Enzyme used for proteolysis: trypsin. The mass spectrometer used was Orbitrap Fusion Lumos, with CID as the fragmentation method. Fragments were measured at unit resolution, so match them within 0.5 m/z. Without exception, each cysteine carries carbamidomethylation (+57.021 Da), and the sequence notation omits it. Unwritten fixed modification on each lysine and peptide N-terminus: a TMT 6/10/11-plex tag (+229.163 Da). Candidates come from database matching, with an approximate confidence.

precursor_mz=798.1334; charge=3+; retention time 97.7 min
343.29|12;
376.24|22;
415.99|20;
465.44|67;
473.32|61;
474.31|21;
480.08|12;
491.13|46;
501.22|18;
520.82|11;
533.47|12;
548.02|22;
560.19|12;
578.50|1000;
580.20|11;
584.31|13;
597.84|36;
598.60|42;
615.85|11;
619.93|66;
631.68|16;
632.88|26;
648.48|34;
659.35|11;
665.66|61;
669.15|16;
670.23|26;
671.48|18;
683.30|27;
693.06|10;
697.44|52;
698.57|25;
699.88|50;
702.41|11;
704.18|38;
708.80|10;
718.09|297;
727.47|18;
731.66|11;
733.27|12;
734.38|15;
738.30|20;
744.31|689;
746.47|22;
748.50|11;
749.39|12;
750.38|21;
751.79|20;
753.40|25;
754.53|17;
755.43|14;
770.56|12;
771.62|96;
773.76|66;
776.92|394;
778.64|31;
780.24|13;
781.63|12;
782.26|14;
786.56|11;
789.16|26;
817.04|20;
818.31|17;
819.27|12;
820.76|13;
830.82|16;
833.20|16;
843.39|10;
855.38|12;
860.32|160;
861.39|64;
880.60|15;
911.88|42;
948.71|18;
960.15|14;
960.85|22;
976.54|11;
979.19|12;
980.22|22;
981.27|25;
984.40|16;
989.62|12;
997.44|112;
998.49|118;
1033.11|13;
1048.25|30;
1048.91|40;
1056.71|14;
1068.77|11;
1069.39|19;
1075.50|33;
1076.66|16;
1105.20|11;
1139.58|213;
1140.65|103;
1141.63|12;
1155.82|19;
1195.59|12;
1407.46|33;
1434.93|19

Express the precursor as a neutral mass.
The expression (m/z − 1.00728) × 3 evaluates to 2391.378 Da.

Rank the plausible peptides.
LSAM(+15.99)LVPVT(+79.97)PEVKPK [0.99]

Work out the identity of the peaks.
578.50 = y6²⁺, 718.09 = y9-H3PO4²⁺, 1139.58 = b9-H3PO4, 860.32 = b6, 1140.65 = b9-H3PO4 isotope, 465.44 = y4²⁺, 861.39 = b6 isotope, 648.48 = b4, 683.30 = b11-H3PO4²⁺, 376.24 = y1

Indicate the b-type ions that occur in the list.
b4 and b6.

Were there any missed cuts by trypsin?
Missed cleavages: none.